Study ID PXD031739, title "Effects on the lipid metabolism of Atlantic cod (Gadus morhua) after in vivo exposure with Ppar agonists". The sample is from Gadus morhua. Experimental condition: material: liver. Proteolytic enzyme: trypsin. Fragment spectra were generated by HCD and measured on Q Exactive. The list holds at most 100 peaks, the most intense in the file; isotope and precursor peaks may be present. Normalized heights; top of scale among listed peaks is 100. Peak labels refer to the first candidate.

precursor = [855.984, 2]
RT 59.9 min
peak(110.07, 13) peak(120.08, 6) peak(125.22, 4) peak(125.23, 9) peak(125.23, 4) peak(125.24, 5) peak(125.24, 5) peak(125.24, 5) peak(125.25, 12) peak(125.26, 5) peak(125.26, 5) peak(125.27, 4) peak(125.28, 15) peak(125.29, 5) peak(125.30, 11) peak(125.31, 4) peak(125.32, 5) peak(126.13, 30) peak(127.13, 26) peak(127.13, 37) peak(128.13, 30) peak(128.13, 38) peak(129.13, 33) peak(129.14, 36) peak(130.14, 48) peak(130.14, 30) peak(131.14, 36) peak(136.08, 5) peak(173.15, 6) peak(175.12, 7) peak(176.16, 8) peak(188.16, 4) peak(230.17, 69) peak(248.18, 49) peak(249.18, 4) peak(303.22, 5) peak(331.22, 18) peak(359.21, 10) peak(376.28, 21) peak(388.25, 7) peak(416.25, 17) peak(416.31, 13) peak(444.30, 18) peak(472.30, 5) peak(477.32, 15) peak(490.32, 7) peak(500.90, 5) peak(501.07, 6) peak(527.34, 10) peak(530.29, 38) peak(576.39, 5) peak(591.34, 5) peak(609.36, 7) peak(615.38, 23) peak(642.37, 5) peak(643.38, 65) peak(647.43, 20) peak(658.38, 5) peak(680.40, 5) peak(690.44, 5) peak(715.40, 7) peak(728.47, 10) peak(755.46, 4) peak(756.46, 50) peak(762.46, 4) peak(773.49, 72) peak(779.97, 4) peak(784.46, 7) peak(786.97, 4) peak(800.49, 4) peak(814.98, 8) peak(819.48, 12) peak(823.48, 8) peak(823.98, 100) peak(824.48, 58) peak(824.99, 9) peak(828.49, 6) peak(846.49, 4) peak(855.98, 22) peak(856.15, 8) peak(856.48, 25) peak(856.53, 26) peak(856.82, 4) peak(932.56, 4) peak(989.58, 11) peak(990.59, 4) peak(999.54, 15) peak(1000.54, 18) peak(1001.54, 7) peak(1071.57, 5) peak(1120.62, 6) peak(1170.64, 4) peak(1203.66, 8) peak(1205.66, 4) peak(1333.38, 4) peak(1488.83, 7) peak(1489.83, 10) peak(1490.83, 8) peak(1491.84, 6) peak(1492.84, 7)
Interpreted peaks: 126.13 [reporter]; 127.13 [reporter]; 127.13 [reporter]; 128.13 [reporter]; 128.13 [reporter]; 129.13 [reporter]; 129.14 [reporter]; 130.14 [reporter]; 130.14 [reporter]; 131.14 [reporter]; 230.17 [whole tag]; 303.22 [a1]; 331.22 [b1]; 376.28 [y1]; 416.31 [a2]; 444.30 [b2]; 477.32 [y2]; 527.34 [b3-64]; 576.39 [y3]; 591.34 [b3]; 647.43 [y4]; 658.38 [b4-64]; 715.40 [b5-64]; 762.46 [y5]; 819.48 [y6]; 823.98 [precursor-64^2]; 824.48 [precursor-64^2 iso1]; 824.99 [precursor-64^2 iso2]; 828.49 [b6-64]; 855.98 [precursor^2]; 856.48 [precursor^2 iso1]; 932.56 [y7]; 989.58 [y8]; 990.59 [y8 iso1]; 1000.54 [b8-64]; 1001.54 [b8-64 iso1]; 1071.57 [b9-64]; 1120.62 [y9]; 1170.64 [b10-64]; 1203.66 [y10-64]
Proposed peptide: [+229.1629]-TIM[+15.9949]MGIGDAVTK[+229.1629] (prob. 99%)
Monoisotopic mass: 1709.9462 Da | Share of listed intensity explained: 56% | Cleavages seen: 11 of 11 | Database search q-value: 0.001 | Protein's organism: Gadus morhua | Measured neutral mass: 1709.953 Da | Order taken from the database: none